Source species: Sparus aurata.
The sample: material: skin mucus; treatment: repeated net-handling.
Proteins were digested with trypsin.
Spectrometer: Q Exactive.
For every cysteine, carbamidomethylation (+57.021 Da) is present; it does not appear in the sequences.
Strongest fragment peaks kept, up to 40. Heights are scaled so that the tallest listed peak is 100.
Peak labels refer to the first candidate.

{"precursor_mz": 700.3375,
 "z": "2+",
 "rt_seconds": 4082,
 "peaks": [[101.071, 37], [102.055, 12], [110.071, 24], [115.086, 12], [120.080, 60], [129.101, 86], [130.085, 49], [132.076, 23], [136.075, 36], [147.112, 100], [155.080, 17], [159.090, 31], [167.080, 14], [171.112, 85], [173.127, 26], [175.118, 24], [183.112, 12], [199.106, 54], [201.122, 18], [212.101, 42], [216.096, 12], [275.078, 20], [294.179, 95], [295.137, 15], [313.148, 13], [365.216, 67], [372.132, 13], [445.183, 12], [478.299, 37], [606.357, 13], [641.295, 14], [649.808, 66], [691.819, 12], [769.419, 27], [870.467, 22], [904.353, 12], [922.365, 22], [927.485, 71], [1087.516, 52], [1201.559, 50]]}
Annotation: 101.07: immonium Q, 120.08: immonium F, 129.10: y1-H2O, 130.09: y1-NH3, 136.08: immonium Y, 147.11: y1, 171.11: a2, 199.11: b2, 212.10: int(PN), 275.08: int(NC), 294.18: y2, 295.14: b3-H2O, 313.15: b3, 365.22: y3, 372.13: int(PNC), 478.30: y4, 606.36: y5, 641.30: y11-NH3^2+, 649.81: y11^2+, 691.82: parent-NH3^2+, 769.42: y6, 870.47: y7, 904.35: b8-H2O, 922.37: b8, 927.49: y8, 1087.52: y9, 1201.56: y10
What it could be:
#1 TPNCGTYQIAFK, high
Modifications: only the fixed ones
Elemental formula: C62H94N16O19S
Calculated monoisotopic mass: 1398.6602 Da
Intensity explained: 83%
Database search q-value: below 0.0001
Residues whose order the peaks leave open: none